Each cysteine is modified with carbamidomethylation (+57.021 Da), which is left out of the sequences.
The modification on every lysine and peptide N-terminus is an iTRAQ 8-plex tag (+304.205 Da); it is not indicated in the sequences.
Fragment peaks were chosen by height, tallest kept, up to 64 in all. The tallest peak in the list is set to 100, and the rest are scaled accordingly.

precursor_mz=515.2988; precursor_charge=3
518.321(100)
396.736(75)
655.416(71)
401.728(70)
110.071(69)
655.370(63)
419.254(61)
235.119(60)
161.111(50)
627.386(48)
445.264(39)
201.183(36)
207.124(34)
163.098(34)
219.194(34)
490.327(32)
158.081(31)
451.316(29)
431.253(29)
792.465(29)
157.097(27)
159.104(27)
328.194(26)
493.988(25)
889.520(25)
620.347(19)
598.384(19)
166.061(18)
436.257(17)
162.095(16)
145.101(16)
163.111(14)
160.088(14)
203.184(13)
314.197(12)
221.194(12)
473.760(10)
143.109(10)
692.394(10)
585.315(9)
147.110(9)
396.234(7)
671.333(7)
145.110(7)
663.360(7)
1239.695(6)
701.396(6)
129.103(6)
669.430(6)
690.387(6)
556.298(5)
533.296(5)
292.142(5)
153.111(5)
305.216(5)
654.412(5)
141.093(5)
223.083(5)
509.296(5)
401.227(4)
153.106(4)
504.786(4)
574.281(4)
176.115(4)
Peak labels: {"451.316": "y1 +K", "598.384": "y2 +F", "792.465": "y4 +HG", "396.736": "y4(2+)", "419.254": "b1 +N", "518.321": "b2 +V", "328.194": "b3(2+) +H", "473.760": "b6(2+) +PHG", "490.327": "a2", "627.386": "a3", "509.296": "p-18(3+)", "207.124": "HP-28 internal", "235.119": "HP internal", "292.142": "PHG internal", "110.071": "H immonium", "305.216": "whole tag"}
Candidate sequences:
- NVHPHGFK [0.99]
Modified residues: only the fixed ones
Formula: C57[13C]14H110N20[15N]2O16
Mass error: -8.7 ppm
Bond coverage: 6 of 7
Residues the ladder does not order: H5-G6

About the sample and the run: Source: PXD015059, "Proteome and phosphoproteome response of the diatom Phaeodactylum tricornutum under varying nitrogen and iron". Derived from Phaeodactylum tricornutum. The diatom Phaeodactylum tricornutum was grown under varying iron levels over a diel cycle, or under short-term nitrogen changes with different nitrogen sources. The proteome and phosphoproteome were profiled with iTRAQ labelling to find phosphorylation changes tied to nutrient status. Conditions of this sample: material: cells; fraction: fraction 1. Mass spectrometer: LTQ Orbitrap Velos.